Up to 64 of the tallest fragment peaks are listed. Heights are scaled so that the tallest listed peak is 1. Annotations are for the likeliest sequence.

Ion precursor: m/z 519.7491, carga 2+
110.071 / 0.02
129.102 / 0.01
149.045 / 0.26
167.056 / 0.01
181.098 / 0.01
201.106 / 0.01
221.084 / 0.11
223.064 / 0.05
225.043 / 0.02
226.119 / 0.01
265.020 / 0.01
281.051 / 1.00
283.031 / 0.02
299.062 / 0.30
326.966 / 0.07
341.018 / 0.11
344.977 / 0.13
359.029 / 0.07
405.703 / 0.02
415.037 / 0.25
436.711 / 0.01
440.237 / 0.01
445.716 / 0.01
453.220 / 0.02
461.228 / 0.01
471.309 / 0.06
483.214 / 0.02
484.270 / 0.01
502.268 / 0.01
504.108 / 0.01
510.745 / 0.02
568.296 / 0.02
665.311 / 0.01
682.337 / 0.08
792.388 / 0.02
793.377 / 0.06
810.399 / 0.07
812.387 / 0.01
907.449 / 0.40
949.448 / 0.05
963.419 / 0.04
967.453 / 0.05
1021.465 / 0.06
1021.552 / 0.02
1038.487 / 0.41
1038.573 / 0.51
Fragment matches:
110.071: imm(H)
201.106: a2
405.703: y7++
440.237: y4
445.716: y8-NH3++
510.745: parent-H2O++
568.296: y5
665.311: y6-NH3
682.337: y6
793.377: y7-NH3
810.399: y7
812.387: b7
907.449: y8
949.448: b8
1038.487: parent
Best hit: MPQNQGRHA (confidence 0.99)
Modified residues: none | Theoretical neutral mass: 1037.4825 Da | Error: +1.1 ppm | Backbone bonds with an ion: 7 of 8 | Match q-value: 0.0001

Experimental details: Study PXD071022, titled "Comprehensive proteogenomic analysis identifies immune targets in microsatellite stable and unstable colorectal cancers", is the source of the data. The sample was prepared from Homo sapiens. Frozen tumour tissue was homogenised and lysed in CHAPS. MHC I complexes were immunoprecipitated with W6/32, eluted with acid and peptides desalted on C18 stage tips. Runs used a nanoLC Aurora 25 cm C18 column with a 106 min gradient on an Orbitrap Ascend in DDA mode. The sample: material: primary tumor tissue (colon); clinical group: colorectal adenocarcinoma; extract: HLA class I peptides (W6/32 immunoprecipitation). Prep note: protease digestion skipped. Analysis was carried out on Orbitrap Ascend.